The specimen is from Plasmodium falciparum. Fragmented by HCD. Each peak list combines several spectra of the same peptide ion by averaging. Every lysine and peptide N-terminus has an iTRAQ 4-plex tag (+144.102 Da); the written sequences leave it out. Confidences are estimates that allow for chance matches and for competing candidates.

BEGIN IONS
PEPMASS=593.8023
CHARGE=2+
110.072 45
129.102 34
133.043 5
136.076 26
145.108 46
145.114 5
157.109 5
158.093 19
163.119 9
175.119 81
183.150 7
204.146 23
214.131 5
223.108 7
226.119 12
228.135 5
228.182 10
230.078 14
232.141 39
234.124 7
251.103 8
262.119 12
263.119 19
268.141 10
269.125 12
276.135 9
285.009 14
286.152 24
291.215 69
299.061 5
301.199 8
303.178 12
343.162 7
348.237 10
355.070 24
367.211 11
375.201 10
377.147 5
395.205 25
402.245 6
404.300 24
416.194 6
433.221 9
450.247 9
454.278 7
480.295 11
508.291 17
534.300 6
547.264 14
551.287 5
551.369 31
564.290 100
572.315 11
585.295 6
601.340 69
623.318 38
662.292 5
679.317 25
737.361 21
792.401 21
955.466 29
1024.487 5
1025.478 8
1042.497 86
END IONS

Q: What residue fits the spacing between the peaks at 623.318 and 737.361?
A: Between the peaks lies a gap of 114.043, matching asparagine (N), for which the residue mass is 114.043.

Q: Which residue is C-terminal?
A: Arginine, i.e. R.

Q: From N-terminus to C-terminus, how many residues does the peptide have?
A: The peptide has 8 residues.

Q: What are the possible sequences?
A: SYLDNFQR (99%)

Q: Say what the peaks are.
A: 175.119: y1 | 303.178: y2 | 450.247: y3 | 564.290: y4 | 679.317: y5 | 792.401: y6 | 955.466: y7 | 232.141: b1 | 395.205: b2 | 508.291: b3 | 623.318: b4 | 737.361: b5 | 157.109: y1-18 | 158.093: y1-17 | 286.152: y2-17 | 433.221: y3-17 | 547.264: y4-17 | 662.292: y5-17 | 204.146: a1 | 367.211: a2 | 480.295: a3 | 585.295: precursor-17^2 | 230.078: internal-DN | 234.124: internal-NF-28 | 262.119: internal-NF | 276.135: internal-FQ | 343.162: internal-LDN | 377.147: internal-DNF | 136.076: imm. Y | 145.108: cleaved tag

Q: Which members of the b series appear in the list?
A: b1, b2, b3, b4 and b5.

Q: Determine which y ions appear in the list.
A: y1, y2, y3, y4, y5, y6 and y7.

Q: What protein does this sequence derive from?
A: P-type sodium-transporting ATPase4 (ATP4, A0A143ZZK9), residues 599 to 606.